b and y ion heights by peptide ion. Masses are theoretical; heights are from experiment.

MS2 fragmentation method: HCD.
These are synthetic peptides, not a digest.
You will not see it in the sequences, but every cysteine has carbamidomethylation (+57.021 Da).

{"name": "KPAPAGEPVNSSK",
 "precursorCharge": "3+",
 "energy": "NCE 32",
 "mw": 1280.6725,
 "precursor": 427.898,
 "Mz": [147.113, 197.626, 226.155, 234.145, 297.192, 316.174, 321.177, 374.703, 394.245, 435.220, 465.282, 522.303, 534.288, 631.341, 651.346],
 "h": [1818, 400, 1371, 1921, 3918, 8032, 2301, 267, 1270, 6846, 2871, 7764, 4275, 10000, 5454],
 "label": ["y1", "b4++", "b2", "y2", "b3", "y6++", "y3", "b8++", "b4", "y4", "b5", "b6", "y5", "y6", "b7"]}

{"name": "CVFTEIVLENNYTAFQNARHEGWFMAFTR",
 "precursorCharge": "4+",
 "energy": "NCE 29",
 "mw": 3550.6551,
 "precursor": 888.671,
 "Mz": [175.119, 260.106, 407.175, 508.222, 625.313, 637.265, 750.349, 754.864, 803.387, 821.047, 849.417, 875.915, 901.756, 934.778, 949.449, 984.968, 1015.482, 1015.487, 1035.492, 1098.193, 1174.045, 1231.066, 1295.588, 1352.130, 1401.664],
 "h": [2366, 10000, 2954, 1173, 733, 1263, 2440, 950, 1273, 1377, 2372, 3525, 2695, 2837, 3538, 5522, 1715, 1715, 7085, 1691, 1798, 3003, 3643, 3457, 1226],
 "label": ["y1", "b2", "b3", "b4", "y5", "b5", "b6", "y12++", "b20+++", "y20+++", "b7", "y14++", "y22+++", "y23+++", "y15++", "y16++", "y8", "y25+++", "y17++", "y27+++", "y19++", "y20++", "y21++", "y22++", "y23++"]}

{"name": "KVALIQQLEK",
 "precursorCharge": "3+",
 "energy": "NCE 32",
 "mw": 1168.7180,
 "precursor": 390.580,
 "Mz": [147.113, 228.171, 259.153, 263.192, 276.155, 299.208, 327.221, 389.239, 391.250, 412.292, 517.298, 525.376, 645.357, 653.434, 758.441, 781.493],
 "h": [4714, 354, 520, 72, 2810, 1615, 133, 2698, 366, 10000, 1621, 2452, 1334, 281, 151, 122],
 "label": ["y1", "b2", "y4++", "b5++", "y2", "b3", "b6++", "y3", "b7++", "b4", "y4", "b5", "y5", "b6", "y6", "b7"]}